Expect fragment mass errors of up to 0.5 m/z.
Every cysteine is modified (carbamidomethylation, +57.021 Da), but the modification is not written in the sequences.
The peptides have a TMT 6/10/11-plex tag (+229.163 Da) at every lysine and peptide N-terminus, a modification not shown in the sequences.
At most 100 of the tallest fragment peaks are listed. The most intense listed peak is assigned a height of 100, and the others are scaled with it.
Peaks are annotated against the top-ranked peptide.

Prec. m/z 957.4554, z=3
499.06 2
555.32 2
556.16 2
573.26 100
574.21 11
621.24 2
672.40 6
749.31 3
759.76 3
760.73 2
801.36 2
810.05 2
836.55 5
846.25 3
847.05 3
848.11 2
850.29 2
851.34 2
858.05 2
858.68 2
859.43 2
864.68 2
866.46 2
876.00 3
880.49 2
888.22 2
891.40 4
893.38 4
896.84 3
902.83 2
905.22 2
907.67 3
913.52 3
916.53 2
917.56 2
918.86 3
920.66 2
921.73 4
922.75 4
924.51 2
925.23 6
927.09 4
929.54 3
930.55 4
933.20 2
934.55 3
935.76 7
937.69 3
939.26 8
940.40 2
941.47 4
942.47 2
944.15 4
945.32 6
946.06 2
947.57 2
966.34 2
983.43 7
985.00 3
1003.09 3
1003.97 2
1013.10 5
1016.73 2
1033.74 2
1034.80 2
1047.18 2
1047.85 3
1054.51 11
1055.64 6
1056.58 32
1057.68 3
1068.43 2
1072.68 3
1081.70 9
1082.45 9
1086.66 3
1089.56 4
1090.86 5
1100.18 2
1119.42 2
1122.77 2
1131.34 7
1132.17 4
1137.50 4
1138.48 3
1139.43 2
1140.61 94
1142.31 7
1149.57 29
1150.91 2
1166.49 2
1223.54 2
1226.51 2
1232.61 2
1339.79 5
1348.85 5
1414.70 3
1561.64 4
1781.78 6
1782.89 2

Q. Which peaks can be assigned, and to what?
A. y5 (573.26), y6 +V (672.40), y10 (1089.56), b4 (749.31), b5 +S (836.55), b6 +F (983.43), b7 +A (1054.51), b10 +SCL (1414.70), b11 +M(ox) (1561.64), b13 +GY (1781.78), b13^2 (891.40), b16^2 +QDS (1056.58), b18^2 +SV (1149.57), y5-H2O (555.32), b18-H2O^2 (1140.61), y5 iso1 (574.21), b7 iso1 (1055.64), b13 iso1 (1782.89)

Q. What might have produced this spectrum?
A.
- IYDQSFASCLM(ox)GYQDSSVPSTIR (prob. 0.99)

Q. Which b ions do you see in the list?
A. b4, b5, b6, b7, b10, b11, b13, b16 and b18.